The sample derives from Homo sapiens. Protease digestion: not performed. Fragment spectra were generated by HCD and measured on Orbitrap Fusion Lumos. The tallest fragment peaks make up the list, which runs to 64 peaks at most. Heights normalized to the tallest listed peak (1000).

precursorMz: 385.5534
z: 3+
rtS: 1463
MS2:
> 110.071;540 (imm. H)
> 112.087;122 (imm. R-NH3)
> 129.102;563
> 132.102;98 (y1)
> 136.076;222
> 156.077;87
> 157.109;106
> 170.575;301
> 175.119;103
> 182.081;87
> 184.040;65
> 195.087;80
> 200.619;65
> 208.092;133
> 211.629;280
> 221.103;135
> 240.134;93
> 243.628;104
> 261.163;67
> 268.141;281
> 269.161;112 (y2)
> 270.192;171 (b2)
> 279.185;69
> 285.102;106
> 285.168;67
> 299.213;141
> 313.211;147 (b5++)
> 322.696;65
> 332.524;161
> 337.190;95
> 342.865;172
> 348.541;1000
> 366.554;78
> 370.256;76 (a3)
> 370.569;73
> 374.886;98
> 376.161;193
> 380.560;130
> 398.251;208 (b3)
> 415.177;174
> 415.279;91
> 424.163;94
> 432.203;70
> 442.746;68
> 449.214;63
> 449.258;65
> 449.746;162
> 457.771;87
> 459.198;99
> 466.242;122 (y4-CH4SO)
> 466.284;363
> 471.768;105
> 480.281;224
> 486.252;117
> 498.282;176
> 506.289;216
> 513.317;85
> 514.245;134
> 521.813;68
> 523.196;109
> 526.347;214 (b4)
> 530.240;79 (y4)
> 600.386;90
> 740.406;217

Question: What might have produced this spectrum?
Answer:
* RLQKVM[+15.9949]NHI (99%)